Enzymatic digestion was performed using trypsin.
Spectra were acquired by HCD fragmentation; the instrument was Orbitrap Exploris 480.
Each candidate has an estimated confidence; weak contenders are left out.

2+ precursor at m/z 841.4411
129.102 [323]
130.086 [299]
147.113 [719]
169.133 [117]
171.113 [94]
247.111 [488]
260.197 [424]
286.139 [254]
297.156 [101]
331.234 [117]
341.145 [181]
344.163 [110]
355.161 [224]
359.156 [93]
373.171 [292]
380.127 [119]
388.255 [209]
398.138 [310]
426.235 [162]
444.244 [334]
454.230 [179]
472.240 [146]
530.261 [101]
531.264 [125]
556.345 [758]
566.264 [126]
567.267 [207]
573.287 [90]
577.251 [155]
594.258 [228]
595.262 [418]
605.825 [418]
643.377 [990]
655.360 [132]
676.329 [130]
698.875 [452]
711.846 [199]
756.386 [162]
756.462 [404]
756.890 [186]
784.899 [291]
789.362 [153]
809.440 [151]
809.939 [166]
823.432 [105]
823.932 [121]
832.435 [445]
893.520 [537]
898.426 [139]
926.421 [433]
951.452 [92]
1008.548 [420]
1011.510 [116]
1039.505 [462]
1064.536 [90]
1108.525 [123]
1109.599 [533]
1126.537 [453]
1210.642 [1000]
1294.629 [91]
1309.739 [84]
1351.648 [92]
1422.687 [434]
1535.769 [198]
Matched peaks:
m/z 147.113: y1
m/z 260.197: y2
m/z 331.234: y3
m/z 388.255: y4
m/z 556.345: y6
m/z 643.377: y7
m/z 756.462: y8
m/z 893.520: y9
m/z 1008.548: y10
m/z 1109.599: y11
m/z 1210.642: y12
m/z 605.825: y12++
m/z 655.360: y13++
m/z 698.875: y14++
m/z 756.386: y15++
m/z 784.899: y16++
m/z 171.113: b2
m/z 286.139: b3
m/z 373.171: b4
m/z 472.240: b5
m/z 573.287: b6
m/z 789.362: b8
m/z 926.421: b9
m/z 1039.505: b10
m/z 1126.537: b11
m/z 1294.629: b13
m/z 1351.648: b14
m/z 676.329: b14++
m/z 1422.687: b15
m/z 711.846: b15++
m/z 1535.769: b16
m/z 129.102: y1-H2O
m/z 130.086: y1-NH3
m/z 355.161: b4-H2O
m/z 454.230: b5-H2O
m/z 1108.525: b11-H2O
m/z 444.244: a5
m/z 898.426: a9
m/z 1011.510: a10
m/z 832.435: p-H2O++
m/z 297.156: int(PAGA)
m/z 359.156: int(GDSV)
m/z 756.890: y15++ isotope
Possible identities:
1. LGDSVTTDHISPAGAIK (confidence 0.99)
Elemental formula: C72H120N20O26
Explained intensity: 79%
Backbone bonds with an ion: 15 of 16
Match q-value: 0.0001
Organism: Streptomyces albidoflavus
Precursor neutral mass: 1680.868 Da